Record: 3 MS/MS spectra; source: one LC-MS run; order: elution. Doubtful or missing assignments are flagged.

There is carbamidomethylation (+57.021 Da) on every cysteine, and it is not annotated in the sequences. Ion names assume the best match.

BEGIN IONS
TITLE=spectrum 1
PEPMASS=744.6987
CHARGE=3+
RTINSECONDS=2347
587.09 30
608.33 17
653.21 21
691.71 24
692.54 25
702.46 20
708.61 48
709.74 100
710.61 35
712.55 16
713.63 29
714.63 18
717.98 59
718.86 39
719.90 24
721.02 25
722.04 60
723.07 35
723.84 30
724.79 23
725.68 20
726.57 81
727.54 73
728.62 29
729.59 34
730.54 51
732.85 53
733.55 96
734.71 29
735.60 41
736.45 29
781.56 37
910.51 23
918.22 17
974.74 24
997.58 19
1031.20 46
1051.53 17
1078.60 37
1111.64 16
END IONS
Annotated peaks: 781.56 (y7) | 910.51 (y8) | 997.58 (y9) | 1111.64 (y10) | 918.22 (y16(2+)) | 974.74 (y17(2+)) | 1031.20 (y18(2+)) | 735.60 (b6) | 726.57 (b12(2+)) | 692.54 (y6-H2O)
Potential peptides:
1. (carb)-KLLEAHEEQNSEAYTEAVK (0.85)

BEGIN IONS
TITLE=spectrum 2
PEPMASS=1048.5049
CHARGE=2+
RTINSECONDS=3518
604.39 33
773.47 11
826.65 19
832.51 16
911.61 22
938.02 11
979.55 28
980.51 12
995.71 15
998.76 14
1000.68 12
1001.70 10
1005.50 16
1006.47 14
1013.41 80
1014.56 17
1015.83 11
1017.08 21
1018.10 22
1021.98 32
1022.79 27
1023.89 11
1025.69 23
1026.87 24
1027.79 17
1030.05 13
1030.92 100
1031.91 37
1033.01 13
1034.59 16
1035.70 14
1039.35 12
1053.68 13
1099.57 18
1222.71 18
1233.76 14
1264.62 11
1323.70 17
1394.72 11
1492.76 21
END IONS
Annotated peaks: 604.39 (y5) | 832.51 (y7) | 979.55 (y8) | 1222.71 (y11) | 1323.70 (y12) | 1394.72 (y13) | 998.76 (y20(2+)) | 773.47 (b9) | 1264.62 (b14) | 1492.76 (b16) | 1099.57 (b13-H2O) | 980.51 (y8 isotope)
Potential peptides:
1. (carb)-GTGGVDTAATGSVFDISNLDR (0.35)

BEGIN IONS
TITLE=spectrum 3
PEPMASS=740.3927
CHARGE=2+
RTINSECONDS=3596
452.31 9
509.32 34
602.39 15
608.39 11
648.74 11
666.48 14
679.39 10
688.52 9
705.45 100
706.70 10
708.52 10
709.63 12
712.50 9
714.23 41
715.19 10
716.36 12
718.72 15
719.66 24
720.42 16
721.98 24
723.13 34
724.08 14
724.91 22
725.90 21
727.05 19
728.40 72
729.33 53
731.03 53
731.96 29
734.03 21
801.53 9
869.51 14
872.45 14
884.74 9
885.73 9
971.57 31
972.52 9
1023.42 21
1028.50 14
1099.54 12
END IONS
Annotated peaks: none made
Potential peptides: unknown

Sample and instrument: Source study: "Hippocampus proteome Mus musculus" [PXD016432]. organism=Mus musculus. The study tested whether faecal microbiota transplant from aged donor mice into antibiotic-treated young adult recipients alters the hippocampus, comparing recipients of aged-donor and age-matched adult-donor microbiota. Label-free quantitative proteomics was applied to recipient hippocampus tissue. The digesting enzyme was trypsin. Spectra were recorded on Orbitrap Fusion ETD using CID fragmentation. Fragment masses are of low resolution, good to about 0.5 m/z.